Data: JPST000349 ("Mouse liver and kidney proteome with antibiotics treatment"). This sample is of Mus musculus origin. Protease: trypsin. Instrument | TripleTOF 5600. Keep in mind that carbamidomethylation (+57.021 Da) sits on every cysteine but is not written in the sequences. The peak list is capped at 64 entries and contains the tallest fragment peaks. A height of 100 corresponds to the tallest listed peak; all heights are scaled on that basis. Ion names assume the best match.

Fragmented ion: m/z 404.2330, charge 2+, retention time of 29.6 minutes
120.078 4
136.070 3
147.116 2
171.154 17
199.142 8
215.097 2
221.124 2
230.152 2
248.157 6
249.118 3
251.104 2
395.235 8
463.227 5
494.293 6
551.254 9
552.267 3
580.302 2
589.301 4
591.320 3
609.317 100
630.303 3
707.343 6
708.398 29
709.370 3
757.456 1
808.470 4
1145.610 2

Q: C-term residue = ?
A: K = lysine.

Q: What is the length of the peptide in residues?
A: Peptide length = 7 residues.

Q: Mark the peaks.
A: 120.08 [immonium F]; 199.14 [b2]; 221.12 [internal FT-CO]; 230.15 [y2-H2O]; 248.16 [y2]; 249.12 [internal FT]; 494.29 [y4]; 591.32 [y5-H2O]; 609.32 [y5]; 708.40 [y6]

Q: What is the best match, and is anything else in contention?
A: VVDVFTK - 99%

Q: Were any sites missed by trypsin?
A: None were missed.

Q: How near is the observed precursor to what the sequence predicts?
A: Compared with the calculated m/z (404.2342), the error amounts to -2.9 ppm.

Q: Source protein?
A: N-acetyltransferase 8F1 (Nat8f1, Q9JIZ0), residues 17 to 23.